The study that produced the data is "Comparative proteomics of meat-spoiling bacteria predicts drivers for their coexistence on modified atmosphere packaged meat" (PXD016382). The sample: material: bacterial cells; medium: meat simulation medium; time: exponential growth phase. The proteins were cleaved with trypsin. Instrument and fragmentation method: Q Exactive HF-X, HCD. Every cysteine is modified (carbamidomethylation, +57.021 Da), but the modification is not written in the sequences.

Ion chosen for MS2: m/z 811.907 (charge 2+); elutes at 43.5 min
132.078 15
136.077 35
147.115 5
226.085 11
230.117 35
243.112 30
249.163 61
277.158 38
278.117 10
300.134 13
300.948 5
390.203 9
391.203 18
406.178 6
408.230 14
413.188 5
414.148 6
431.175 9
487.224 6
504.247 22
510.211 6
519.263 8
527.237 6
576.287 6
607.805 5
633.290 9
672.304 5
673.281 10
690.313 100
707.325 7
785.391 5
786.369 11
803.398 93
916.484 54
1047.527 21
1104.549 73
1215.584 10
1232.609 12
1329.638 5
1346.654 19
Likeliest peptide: LYNQGMILGENNEK
Reliability: near certain, 99%
Modifications: none
Chemical formula: C69H111N19O24S
Calculated monoisotopic mass: 1621.7770 Da
Bonds covered: 11 of 13
Neutral mass: 1621.799 Da
Fragment annotation: 136.08 [imm Y], 147.12 [y1], 243.11 [internal-NQ], 249.16 [a2], 277.16 [b2], 278.12 [internal-YN], 300.13 [internal-NQG], 390.20 [y3], 391.20 [b3], 406.18 [internal-YNQ], 431.18 [internal-NQGM], 487.22 [y4-NH3], 504.25 [y4], 519.26 [b4], 576.29 [b5], 607.81 [y11-H2O++], 633.29 [y5], 672.30 [y6-H2O], 673.28 [y6-NH3], 690.31 [y6], 707.33 [b6], 785.39 [y7-H2O], 786.37 [y7-NH3], 803.40 [y7], 916.48 [y8], 1047.53 [y9], 1104.55 [y10], 1232.61 [y11], 1329.64 [b12-H2O], 1346.65 [y12]